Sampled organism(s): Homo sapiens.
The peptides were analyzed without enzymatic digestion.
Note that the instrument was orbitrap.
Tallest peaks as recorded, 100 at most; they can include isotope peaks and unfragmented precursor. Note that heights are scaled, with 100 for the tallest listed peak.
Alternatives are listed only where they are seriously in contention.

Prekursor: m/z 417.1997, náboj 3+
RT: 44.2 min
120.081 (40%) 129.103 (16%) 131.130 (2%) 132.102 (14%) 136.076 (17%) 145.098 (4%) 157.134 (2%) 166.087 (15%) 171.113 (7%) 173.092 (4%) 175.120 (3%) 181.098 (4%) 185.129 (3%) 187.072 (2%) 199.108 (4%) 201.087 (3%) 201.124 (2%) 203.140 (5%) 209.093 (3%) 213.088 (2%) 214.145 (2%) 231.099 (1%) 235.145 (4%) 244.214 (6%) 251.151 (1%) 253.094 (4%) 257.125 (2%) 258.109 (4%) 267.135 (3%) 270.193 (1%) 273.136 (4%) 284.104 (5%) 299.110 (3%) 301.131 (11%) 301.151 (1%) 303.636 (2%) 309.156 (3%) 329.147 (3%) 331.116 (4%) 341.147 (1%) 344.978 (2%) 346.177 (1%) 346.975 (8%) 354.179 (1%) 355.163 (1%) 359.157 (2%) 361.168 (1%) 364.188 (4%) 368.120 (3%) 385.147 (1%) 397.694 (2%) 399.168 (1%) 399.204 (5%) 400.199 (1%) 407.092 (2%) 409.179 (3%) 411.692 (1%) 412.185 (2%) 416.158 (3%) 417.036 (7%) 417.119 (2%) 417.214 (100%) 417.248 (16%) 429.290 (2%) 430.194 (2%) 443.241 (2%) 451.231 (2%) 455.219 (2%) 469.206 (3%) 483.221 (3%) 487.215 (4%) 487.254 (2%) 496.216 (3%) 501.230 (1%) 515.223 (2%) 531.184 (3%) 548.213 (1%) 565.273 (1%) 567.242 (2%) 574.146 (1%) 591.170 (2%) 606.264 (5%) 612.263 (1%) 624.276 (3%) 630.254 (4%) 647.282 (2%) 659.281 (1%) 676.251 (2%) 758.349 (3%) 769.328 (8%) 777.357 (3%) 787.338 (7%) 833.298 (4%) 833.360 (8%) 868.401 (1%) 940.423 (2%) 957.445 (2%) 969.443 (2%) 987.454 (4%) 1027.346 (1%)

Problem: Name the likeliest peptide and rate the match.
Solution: VYHDDKQPTF
Confidence: near certain, 99%
Also possible: none in contention

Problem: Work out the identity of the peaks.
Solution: imm. F at 120.081, imm. Y at 136.076, y1 at 166.087, a2 at 235.145, y2 at 267.135, y3-H2O at 346.177, internal DDK at 359.157, y3 at 364.188, internal HDD at 368.120, b3 at 400.199, internal YHD at 416.158, internal DDKQ at 487.215, internal HDDK at 496.216, b4 at 515.223, internal YHDD at 531.184, b5 at 630.254, b6 at 758.349, b7-H2O at 868.401, y8-H2O at 969.443, y8 at 987.454

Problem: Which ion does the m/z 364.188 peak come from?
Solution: The ion observed at m/z 364.188 is y3. It represents the last 3 residues (PTF), charge 1+.

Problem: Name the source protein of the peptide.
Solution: Glucoside xylosyltransferase 2 (GXYLT2, A0PJZ3), residues 365 to 374.

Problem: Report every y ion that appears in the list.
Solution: y1, y2, y3 and y8.